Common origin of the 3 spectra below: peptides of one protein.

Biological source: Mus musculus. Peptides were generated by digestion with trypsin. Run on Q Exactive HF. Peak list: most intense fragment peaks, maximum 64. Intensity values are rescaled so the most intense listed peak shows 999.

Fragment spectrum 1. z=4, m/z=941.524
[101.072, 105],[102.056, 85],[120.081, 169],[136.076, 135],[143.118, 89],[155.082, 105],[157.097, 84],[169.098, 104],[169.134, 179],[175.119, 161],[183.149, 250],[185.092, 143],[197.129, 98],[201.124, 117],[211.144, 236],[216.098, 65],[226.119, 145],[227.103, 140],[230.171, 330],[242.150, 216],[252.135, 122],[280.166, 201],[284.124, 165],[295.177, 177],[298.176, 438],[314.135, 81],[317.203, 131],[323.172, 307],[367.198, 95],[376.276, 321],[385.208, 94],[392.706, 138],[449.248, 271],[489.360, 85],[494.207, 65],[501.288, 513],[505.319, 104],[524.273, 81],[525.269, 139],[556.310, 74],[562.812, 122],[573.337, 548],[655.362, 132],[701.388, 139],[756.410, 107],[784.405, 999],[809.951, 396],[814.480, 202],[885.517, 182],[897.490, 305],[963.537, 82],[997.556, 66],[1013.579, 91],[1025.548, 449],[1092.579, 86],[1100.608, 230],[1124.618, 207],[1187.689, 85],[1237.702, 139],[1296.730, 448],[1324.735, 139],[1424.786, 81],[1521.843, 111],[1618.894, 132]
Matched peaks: 175.119 is y1 +R, 573.337 is y5, 814.480 is y7 +LQ, 885.517 is y8 +A, 1013.579 is y9 +Q, 1100.608 is y10 +S, 1296.730 is y12 +PV, 1424.786 is y14 +GA, 1521.843 is y15 +P, 1618.894 is y16 +P, 809.951 is y16²⁺, 317.203 is b1 +[TMT6plex]-S, 501.288 is b3 +PS, 655.362 is b5 +PG, 784.405 is b6 +E, 897.490 is b7 +L, 1025.548 is b8 +Q, 1124.618 is b9 +V, 1237.702 is b10 +L, 1324.735 is b11 +S, 556.310 is y5-NH3, 756.410 is a6, 997.556 is a8, 155.082 is internal PG, 157.097 is internal PS-CO, 169.098 is internal AP, 169.134 is internal PV-CO, 183.149 is internal PL-CO, 185.092 is internal PS, 197.129 is internal PV, 201.124 is internal LS, 211.144 is internal PL, 216.098 is internal SQ, 226.119 is internal QP, 227.103 is internal PE, 242.150 is internal LQ, 252.135 is internal PPG, 280.166 is internal LSP-H2O, 284.124 is internal PGE, 298.176 is internal LSP, 314.135 is internal SPE, 323.172 is internal PPGA, 385.208 is internal SPLS, 524.273 is internal PLSPE, 525.269 is internal PGELQ, 101.072 is imm(Q), 102.056 is imm(E), 230.171 is cleaved tag
Match: [TMT6plex]-SPSPGELQVLSPLSPLSPEPPGAPVSQALQPTSLR
Confidence: 0.99
Could also be: none found

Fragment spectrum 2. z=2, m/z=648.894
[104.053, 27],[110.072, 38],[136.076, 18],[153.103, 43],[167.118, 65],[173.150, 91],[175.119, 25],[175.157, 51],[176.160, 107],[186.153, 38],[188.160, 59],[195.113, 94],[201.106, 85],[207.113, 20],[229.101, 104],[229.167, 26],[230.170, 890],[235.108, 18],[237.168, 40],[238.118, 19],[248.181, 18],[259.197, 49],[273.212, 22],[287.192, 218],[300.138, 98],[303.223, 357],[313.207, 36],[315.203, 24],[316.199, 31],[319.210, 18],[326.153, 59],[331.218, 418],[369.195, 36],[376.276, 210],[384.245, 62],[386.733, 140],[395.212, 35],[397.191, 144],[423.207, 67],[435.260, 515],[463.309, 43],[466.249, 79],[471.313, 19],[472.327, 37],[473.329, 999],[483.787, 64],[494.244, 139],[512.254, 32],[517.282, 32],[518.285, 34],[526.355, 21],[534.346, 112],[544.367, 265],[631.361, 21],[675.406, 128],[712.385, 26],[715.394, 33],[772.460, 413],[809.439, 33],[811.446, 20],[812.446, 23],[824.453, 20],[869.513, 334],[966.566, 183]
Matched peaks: 376.276 is y1 +K[TMT6plex], 473.329 is y2 +P, 544.367 is y3 +A, 675.406 is y4 +M, 772.460 is y5 +P, 386.733 is y5²⁺, 869.513 is y6 +P, 435.260 is y6²⁺, 966.566 is y7 +P, 483.787 is y7²⁺, 331.218 is b1 +[TMT6plex]-T, 824.453 is b6, 526.355 is y3-H2O, 303.223 is a1, 167.118 is internal PP-CO, 195.113 is internal PP, 201.106 is internal PM-CO, 229.101 is internal PM, 300.138 is internal PMA, 326.153 is internal PPM, 397.191 is internal PPMA, 423.207 is internal PPPM, 494.244 is internal PPPMA, 104.053 is imm(M), 230.170 is cleaved tag
Match: [TMT6plex]-TPPPMAPK[TMT6plex]
Confidence: 0.99
Could also be: none found

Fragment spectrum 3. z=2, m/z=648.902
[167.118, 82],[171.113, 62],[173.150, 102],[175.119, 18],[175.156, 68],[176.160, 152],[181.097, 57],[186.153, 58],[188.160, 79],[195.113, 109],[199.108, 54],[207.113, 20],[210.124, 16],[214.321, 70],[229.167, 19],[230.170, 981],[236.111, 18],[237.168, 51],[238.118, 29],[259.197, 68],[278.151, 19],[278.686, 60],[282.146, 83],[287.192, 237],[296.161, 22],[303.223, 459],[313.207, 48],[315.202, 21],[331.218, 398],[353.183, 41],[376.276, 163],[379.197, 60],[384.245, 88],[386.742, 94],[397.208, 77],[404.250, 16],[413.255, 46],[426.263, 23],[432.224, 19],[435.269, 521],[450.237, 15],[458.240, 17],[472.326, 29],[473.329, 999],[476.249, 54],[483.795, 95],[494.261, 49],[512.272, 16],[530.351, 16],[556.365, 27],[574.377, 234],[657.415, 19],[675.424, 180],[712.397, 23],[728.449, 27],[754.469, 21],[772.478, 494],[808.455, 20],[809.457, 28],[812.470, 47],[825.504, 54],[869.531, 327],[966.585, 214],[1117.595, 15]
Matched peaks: 376.276 is y1 +K[TMT6plex], 473.329 is y2 +P, 574.377 is y3 +T, 675.424 is y4 +T, 772.478 is y5 +P, 386.742 is y5²⁺, 869.531 is y6 +P, 435.269 is y6²⁺, 966.585 is y7 +P, 483.795 is y7²⁺, 331.218 is b1 +[TMT6plex]-T, 556.365 is y3-H2O, 657.415 is y4-H2O, 754.469 is y5-H2O, 426.263 is y6-H2O²⁺, 303.223 is a1, 167.118 is internal PP-CO, 171.113 is internal PT-CO, 181.097 is internal PT-H2O, 195.113 is internal PP, 199.108 is internal PT, 278.151 is internal PPT-H2O, 296.161 is internal PPT, 397.208 is internal PPTT, 494.261 is internal PPPTT, 230.170 is cleaved tag
Match: [TMT6plex]-TPPPTTPK[TMT6plex]
Confidence: 0.99
Could also be: none found

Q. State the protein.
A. Synaptopodin 2-like protein (Synpo2l, Q8BWB1).

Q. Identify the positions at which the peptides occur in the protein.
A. SPSPGELQVLSPLSPLSPEPPGAPVSQALQPTSLR (92-126), TPPPMAPK (702-709), TPPPTTPK (710-717).

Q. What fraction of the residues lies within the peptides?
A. 5% (51 of 975 residues).